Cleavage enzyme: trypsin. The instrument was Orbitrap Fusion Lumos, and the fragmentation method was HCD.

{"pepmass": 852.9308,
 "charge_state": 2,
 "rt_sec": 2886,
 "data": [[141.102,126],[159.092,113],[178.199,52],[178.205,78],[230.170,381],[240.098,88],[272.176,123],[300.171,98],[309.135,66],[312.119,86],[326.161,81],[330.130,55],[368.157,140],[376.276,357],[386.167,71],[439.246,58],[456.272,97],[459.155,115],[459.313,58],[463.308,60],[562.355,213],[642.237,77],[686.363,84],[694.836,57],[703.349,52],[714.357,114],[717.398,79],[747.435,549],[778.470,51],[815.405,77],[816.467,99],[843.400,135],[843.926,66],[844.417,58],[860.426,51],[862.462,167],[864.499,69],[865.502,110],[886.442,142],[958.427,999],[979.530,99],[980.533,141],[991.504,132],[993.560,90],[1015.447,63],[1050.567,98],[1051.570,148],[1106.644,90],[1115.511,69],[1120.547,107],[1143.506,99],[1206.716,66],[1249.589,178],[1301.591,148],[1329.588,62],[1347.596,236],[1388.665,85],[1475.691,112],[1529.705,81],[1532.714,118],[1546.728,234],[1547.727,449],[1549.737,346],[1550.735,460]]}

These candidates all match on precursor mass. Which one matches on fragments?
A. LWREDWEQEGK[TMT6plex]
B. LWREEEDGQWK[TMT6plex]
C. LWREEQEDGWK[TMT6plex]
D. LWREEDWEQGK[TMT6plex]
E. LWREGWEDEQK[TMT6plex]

Option B: LWREEEDGQWK[TMT6plex].

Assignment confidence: confident, 99%
Assigned peaks: 159.092 (immonium W), 230.170 (tag ion), 272.176 (a2), 300.171 (b2), 376.276 (y1), 439.246 (b3-NH3), 456.272 (b3), 562.355 (y2), 686.363 (a5), 694.836 (y9-NH3++), 703.349 (y9++), 714.357 (b5), 747.435 (y4), 815.405 (a6), 843.400 (b6), 843.926 (p-H2O++), 844.417 (p-NH3++), 862.462 (y5), 958.427 (b7), 991.504 (y6), 1015.447 (b8), 1115.511 (a9), 1120.547 (y7), 1143.506 (b9), 1249.589 (y8), 1301.591 (a10), 1329.588 (b10), 1388.665 (y9-NH3)